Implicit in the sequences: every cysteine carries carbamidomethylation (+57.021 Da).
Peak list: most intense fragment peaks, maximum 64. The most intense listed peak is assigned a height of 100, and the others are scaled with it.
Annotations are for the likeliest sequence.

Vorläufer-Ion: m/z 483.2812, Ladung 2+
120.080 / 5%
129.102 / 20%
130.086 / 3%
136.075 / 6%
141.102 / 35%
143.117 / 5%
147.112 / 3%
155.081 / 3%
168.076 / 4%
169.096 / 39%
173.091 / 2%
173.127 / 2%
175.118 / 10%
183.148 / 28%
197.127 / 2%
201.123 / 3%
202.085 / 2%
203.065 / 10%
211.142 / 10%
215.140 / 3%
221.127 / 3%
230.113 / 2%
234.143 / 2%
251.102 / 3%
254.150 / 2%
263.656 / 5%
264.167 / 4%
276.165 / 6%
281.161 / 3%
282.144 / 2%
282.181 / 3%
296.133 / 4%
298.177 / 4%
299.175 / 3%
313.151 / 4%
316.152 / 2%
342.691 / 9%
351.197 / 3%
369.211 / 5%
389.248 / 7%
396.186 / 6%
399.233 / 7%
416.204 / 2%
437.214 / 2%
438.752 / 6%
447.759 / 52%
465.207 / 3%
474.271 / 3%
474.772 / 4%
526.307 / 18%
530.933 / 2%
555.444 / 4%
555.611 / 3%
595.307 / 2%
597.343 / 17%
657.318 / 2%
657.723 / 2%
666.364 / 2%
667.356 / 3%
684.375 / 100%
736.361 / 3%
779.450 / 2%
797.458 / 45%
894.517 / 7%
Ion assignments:
m/z 684.375: y6
m/z 447.759: y8++
m/z 797.458: y7
m/z 169.096: b2
m/z 141.102: a2
m/z 183.148: int(PI-CO)
m/z 526.307: y4
m/z 597.343: y5
m/z 175.118: y1
m/z 211.142: int(PI)
m/z 342.691: y6++
m/z 399.233: y7++
m/z 894.517: y8
m/z 389.248: y3
m/z 438.752: y8-H2O++
m/z 276.165: y2
m/z 263.656: y4++
m/z 369.211: b4
m/z 298.177: int(PIS)
m/z 264.167: b3-H2O
m/z 296.133: int(SAH)
m/z 474.772: parent-H2O++ M+1
m/z 474.271: parent-H2O++
m/z 201.123: int(IS)
m/z 282.181: b3
m/z 351.197: b4-H2O
m/z 215.140: int(IT)
m/z 299.175: y5++
m/z 197.127: int(IT-H2O)
m/z 173.127: int(IS-CO)
m/z 666.364: y6-H2O
m/z 779.450: y7-H2O
Putative peptide: APISAHITR (prob. 99%)
Chemical formula: C42H72N14O12; Theoretical neutral mass: 964.5454 Da; Precursor mass error: +2.5 ppm; Bonds covered: 8 of 8; Protein's organism: Caenorhabditis elegans; Order taken from the database: none

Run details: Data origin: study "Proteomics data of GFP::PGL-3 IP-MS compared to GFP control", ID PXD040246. Taxon: Caenorhabditis elegans. Recorded for this sample: material: embryos; treatment: heat stress (26 °C); extract: GFP-Trap immunoprecipitation. Proteolysis was carried out with trypsin. MS/MS on Orbitrap Exploris 480, fragmentation by HCD.